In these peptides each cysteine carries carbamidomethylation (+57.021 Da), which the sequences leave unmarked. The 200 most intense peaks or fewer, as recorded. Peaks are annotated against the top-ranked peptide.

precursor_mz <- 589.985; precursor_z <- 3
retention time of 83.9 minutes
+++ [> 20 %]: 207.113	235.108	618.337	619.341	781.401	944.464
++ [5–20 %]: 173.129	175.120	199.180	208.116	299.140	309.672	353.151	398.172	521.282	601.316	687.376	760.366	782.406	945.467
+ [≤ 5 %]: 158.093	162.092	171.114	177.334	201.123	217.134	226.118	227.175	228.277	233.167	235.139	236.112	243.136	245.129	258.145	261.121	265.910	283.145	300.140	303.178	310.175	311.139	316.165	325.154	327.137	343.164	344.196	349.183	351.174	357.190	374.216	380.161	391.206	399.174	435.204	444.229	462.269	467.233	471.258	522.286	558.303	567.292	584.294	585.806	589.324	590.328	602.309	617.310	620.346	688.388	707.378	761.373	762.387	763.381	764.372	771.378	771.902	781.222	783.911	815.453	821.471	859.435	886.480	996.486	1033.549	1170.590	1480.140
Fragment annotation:
175.120: y1
349.183: y3
462.269: y4
687.376: y6
344.196: y6^2
815.453: y7
886.480: y8
1033.549: y9
1170.590: y10
585.806: y10^2
771.378: y13^2
227.175: b2
158.093: y1-17
245.129: y2-17
762.387: y13-18^2
199.180: a2
Top hit: LLELEHFAQPQISSR
Conf.: highly likely, 90%
Could also be: n/a
Modifications: none
Elemental formula: C79H126N22O24
Explained intensity: 7%
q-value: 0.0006
Observed mass: 1766.933 Da
Residues the ladder does not order: E3-E5, P10-Q11

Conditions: The sample originates from Bombyx mori. Recorded for this sample: material: whole animal; time: pupa, day 3 post-pupation; stage: pupa. The digesting enzyme was trypsin. Fragmentation by HCD; spectra measured on Orbitrap Exploris 480.